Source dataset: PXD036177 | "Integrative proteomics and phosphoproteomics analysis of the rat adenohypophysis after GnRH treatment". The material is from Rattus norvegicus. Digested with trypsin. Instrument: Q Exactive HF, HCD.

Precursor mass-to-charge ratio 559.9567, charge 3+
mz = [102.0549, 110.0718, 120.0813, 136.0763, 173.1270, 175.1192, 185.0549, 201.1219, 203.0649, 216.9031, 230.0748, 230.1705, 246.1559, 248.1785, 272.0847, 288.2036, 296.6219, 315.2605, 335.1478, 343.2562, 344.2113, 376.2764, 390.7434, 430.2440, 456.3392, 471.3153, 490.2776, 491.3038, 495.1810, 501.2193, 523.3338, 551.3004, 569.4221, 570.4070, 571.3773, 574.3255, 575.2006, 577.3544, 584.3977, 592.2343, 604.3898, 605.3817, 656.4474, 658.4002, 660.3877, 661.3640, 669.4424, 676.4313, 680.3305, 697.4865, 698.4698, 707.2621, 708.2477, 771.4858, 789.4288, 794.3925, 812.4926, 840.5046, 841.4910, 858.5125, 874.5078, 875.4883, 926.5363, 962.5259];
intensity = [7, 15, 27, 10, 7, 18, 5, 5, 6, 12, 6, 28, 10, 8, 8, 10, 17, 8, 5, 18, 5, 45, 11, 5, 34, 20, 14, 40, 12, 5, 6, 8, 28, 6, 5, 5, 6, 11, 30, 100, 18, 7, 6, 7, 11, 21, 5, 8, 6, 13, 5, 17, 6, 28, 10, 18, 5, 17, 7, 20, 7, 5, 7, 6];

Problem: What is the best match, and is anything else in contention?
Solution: [+229.1629]-ILISDSLDPC[+57.0215]C[+57.0215]R (confident)

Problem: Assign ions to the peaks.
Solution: 592.23 = y4 | 456.34 = b2 | 771.49 = b5 | 230.17 = tag ion | 569.42 = b3 | 858.51 = b6 | 175.12 = y1 | 343.26 = b1 | 296.62 = y4++ | 840.50 = b6-H2O | 707.26 = y5 | 495.18 = y3 | 315.26 = a1 | 656.45 = b4 | 575.20 = y4-NH3 | 335.15 = y2